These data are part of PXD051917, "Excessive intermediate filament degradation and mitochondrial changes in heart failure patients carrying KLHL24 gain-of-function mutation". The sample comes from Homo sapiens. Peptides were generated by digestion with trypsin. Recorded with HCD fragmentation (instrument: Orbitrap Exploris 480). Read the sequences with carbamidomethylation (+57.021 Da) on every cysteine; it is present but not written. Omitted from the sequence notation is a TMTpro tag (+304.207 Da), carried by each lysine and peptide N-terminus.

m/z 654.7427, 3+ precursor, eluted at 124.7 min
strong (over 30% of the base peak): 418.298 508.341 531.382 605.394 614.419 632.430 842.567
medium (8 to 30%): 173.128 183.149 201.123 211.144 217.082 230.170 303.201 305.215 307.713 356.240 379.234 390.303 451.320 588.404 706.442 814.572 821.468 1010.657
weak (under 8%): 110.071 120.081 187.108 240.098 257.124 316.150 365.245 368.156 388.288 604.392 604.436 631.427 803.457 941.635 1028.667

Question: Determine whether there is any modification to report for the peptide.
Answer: Modifications to report: none.

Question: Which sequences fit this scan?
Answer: ILTPLVSLDTPGK
Probability: 99%
Also possible: -

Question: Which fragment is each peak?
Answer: 632.430 (b3); 605.394 (y3); 842.567 (b5); 614.419 (b3-H2O); 508.341 (y2); 531.382 (b2); 418.298 (b1); 303.201 (y3^2); 451.320 (y1); 173.128 (int. SL-CO); 183.149 (int. PL-CO); 211.144 (int. PL); 217.082 (int. DT); 305.215 (intact tag); 706.442 (y4); 1010.657 (b7-H2O); 390.303 (a1); 201.123 (int. SL); 814.572 (a5); 821.468 (y5); 941.635 (b6); 803.457 (y5-H2O); 316.150 (int. SLD); 187.108 (int. VS); 604.436 (a3); 1028.667 (b7)

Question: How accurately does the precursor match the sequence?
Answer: Since the calculated m/z is 654.7425, the error works out to +0.2 ppm.

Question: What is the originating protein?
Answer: Glyoxalase domain-containing protein 4 (GLOD4, Q9HC38), residues 240 to 252.

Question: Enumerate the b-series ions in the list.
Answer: b1, b2, b3, b5, b6 and b7.